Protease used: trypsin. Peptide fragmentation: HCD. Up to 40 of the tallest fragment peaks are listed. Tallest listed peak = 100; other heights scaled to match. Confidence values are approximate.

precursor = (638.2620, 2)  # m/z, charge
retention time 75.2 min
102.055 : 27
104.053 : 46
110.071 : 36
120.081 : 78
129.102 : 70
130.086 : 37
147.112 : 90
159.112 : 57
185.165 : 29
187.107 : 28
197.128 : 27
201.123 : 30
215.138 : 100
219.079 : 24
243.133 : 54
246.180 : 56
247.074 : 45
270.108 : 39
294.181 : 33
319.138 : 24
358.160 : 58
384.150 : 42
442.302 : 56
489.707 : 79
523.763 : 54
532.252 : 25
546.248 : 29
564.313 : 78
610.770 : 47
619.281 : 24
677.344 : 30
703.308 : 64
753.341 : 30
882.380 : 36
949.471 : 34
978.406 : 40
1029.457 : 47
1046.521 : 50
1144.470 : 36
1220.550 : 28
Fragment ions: 147.112 is y1+ | 753.341 is y6+ | 882.380 is y7+ | 1029.457 is y8+ | 1144.470 is y9+ | 247.074 is b2+ | 129.102 is y1-H2O+ | 130.086 is y1-NH3+ | 219.079 is a2+ | 102.055 is immonium E | 104.053 is immonium M | 120.081 is immonium F
Match: MDFEENTFDK
How sure: 99%
Also possible: none close
Formula: C55H78N12O21S | Cleavages seen: 5 of 9 | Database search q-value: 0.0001 | Precursor neutral mass: 1274.509 Da | Residues whose order the peaks leave open: E5-D9